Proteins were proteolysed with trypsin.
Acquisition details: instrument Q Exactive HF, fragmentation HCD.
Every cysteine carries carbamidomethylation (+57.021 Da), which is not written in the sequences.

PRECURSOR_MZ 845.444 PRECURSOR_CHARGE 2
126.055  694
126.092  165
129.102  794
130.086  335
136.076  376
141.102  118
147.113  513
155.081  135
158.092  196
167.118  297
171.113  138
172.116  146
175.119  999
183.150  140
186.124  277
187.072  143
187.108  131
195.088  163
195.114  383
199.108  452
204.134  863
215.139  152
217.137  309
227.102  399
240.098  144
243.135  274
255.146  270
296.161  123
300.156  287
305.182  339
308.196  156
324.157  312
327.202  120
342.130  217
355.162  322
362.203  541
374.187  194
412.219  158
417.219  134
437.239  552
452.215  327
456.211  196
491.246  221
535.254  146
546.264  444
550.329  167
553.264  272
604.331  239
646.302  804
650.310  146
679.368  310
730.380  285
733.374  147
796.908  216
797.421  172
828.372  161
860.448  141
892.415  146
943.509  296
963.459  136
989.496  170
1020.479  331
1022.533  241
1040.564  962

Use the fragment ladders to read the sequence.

For the precursor at m/z 845.444 in charge state 2+, the neutral mass is 1688.873 Da.

We read the y series from the C-terminus, starting from water plus a proton (19.018):
y1 147.113: +128.095 = K
y2 204.134: +57.021 = G
y3 305.182: +101.048 = T
y4 362.203: +57.021 = G
y5 491.246: +129.043 = E
y6 604.331: +113.085 = L/I
y7 733.374: +129.043 = E
y9 943.509: +210.135 = a mass that would fit L/I + P
y10 1040.564: +97.055 = P
Taking the last y ion from MH+ leaves 649.32 = residues not identified by this step

Stepping through the b ions from the N-terminus, beginning from a proton (1.007):
b2 195.114: +194.107 = maybe P + P
b 650.310: +455.196 = residues not identified by this step

The steps fix <194.107><455.196>P<210.135>ELEGTGK, where a mass stands for residues that they leave open. Mass does not tell L from I, so L stands for either.

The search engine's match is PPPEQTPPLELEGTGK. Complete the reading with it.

The gap of 194.107 is PP, calculated 194.106.
The gap of 455.196 is PEQT, calculated 455.202.
The gap of 210.135 is PL, calculated 210.137.
Its calculated mass is 1688.862 Da, and the precursor gives 1688.873.

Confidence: confident
Fragment annotation: 129.102 y1-H2O, 130.086 y1-NH3, 147.113 y1, 167.118 a2, 186.124 y2-H2O, 187.108 y2-NH3, 195.114 b2, 204.134 y2, 296.161 int TPP, 300.156 int LEG, 305.182 y3, 308.196 int PPL, 324.157 int PPE, 355.162 int PEQ, 362.203 y4, 437.239 int PPLE, 452.215 int PPEQ, 456.211 int PEQT, 491.246 y5, 553.264 int PPEQT, 604.331 y6, 650.310 b6, 679.368 int PPLELE, 733.374 y7, 796.908 y15^2, 943.509 y9, 1040.564 y10